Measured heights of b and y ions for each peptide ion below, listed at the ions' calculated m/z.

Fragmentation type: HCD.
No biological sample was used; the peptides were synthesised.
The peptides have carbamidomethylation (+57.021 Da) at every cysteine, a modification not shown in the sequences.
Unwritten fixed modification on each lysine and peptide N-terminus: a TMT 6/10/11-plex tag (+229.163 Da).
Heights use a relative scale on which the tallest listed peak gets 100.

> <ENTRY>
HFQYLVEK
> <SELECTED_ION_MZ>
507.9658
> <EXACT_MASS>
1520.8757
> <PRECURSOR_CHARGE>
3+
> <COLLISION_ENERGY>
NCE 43
         M/Z    INTENSITY   annotation
======================================
     184.118            6       b1(2+)
     257.652            6       b2(2+)
     321.682           63       b3(2+)
     367.229          100           b1
     376.276           66           y1
     403.213            3       b4(2+)
     505.318           74           y2
     509.290           10       b6(2+)
     514.298           60           b2
     604.387           47           y3
     642.356           60           b3
     717.471            8           y4
     805.419           12           b4
     880.534            2           y5
     918.503            2           b5

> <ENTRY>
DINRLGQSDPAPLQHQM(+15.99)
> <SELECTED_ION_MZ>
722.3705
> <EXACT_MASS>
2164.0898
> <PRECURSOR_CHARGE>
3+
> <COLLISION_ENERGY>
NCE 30
         M/Z    INTENSITY   annotation
======================================
     166.053            1           y1
     294.112            7           y2
     345.197            5           b1
     364.716            2       b4(2+)
     431.171           13           y3
     458.281            1           b2
     557.314            2       b8(2+)
     559.229            1           y4
     614.828          100       b9(2+)
     663.354            5      b10(2+)
     698.873           40      b11(2+)
     747.399            5      b12(2+)
     769.366            5           y6
     803.941           18      b13(2+)
     867.970           31      b14(2+)
     936.500            3      b15(2+)
     937.456            6           y8
    1228.648            4           b9
    1396.738            2          b11

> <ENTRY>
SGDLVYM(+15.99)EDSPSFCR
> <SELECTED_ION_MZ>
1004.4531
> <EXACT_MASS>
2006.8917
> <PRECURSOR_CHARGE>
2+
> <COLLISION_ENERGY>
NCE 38
         M/Z    INTENSITY   annotation
======================================
     175.119           16           y1
     317.202           18           b1
     335.150            6           y2
     374.224            7           b2
     482.218            4           y3
     489.251          100           b3
     569.250            1           y4
     602.335           45           b4
     666.303           17           y5
     701.403           51           b5
     753.335           94           y6
     864.466           20           b6
     868.362            9           y7
     997.404            7           y8
    1011.502            2           b7
    1255.571            2           b9

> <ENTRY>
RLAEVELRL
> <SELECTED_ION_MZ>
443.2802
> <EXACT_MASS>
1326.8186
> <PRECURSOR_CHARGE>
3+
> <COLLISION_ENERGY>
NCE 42
         M/Z    INTENSITY   annotation
======================================
     132.102           15           y1
     193.639           49       b1(2+)
     250.181            5       b2(2+)
     285.700            7       b3(2+)
     288.203          100           y2
     350.221           91       b4(2+)
     386.271           18           b1
     399.755           25       b5(2+)
     401.287           50           y3
     464.277           59       b6(2+)
     520.819           10       b7(2+)
     530.330           48           y4
     629.398           17           y5
     699.435           21           b4
     798.503            6           b5
     829.478           14           y7
     927.546            9           b6
     942.562            5           y8

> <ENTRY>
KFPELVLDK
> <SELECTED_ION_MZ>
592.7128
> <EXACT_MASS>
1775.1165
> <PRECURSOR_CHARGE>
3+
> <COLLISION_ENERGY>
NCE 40
         M/Z    INTENSITY   annotation
======================================
     294.218           20       b1(2+)
     367.752           22       b2(2+)
     376.276           67           y1
     416.278            4       b3(2+)
     480.800          100       b4(2+)
     491.303           34           y2
     537.342           50       b5(2+)
     586.876           24       b6(2+)
     587.428           11           b1
     604.387           46           y3
     643.418            6       b7(2+)
     700.931           11       b8(2+)
     703.455           24           y4
     734.497           10           b2
     816.539           14           y5
     945.582            5           y6
     960.592           13           b4
    1042.635           21           y7
    1073.676            8           b5
    1172.744            7           b6
    1189.703            8           y8
    1285.828            2           b7
    1400.855            2           b8

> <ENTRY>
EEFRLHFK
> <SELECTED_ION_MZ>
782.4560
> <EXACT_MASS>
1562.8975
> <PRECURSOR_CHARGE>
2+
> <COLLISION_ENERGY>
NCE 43
         M/Z    INTENSITY   annotation
======================================
     359.213           78           b1
     376.276           38           y1
     396.216            2       b4(2+)
     488.255          100           b2
     523.344           38           y2
     635.324           39           b3
     660.403           18           y3
     773.487            3           y4
     791.425           15           b4
     904.509            3           b5
    1041.568            4           b6

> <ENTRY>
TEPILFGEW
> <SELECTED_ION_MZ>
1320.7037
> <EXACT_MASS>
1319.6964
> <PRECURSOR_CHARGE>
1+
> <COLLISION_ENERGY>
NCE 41
         M/Z    INTENSITY   annotation
======================================
     205.097            9           y1
     331.218           64           b1
     334.140            3           y2
     460.260          100           b2
     557.313           71           b3
     670.397           47           b4
     783.481           10           b5
     930.550            2           b6

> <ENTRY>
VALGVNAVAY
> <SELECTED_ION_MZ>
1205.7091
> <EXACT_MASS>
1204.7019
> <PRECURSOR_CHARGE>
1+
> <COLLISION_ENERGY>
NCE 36
         M/Z    INTENSITY   annotation
======================================
     253.118            1           y2
     329.239           60           b1
     400.276           85           b2
     513.360           51           b3
     570.381          100           b4
     669.450           39           b5
     783.493           83           b6
     854.530           50           b7
     953.598           14           b8
    1024.635            3           b9

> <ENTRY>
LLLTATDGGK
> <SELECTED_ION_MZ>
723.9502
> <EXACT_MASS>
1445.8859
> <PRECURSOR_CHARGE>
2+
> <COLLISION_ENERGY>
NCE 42
         M/Z    INTENSITY   annotation
======================================
     343.254          100           b1
     376.276           14           y1
     433.297           10           y2
     456.338           81           b2
     490.319           77           y3
     569.422           36           b3
     605.346           17           y4
     670.470           19           b4
     706.393           17           y5
     741.507            8           b5
     777.430           18           y6
     842.555            3           b6
     878.478           22           y7
     957.582            9           b7
     991.562           12           y8
    1014.603            1           b8
    1071.625            1           b9
    1104.646            8           y9

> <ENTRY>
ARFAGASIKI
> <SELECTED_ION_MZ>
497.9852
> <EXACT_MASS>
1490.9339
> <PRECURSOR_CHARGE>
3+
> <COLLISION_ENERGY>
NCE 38
         M/Z    INTENSITY   annotation
======================================
     132.102            6           y1
     229.158           24       b2(2+)
     301.207            4           b1
     302.692            4       b3(2+)
     338.211            2       b4(2+)
     366.721            8       b5(2+)
     402.240            8       b6(2+)
     445.756           28       b7(2+)
     457.308            3           b2
     489.360          100           y2
     502.298           13       b8(2+)
     596.374            3       y9(2+)
     604.377            6           b3
     689.476           28           y4
     760.513            6           y5
     803.473            3           b6
     817.534           11           y6
     888.572            6           y7
     890.505           12           b7
    1003.589           11           b8
    1035.640            3           y8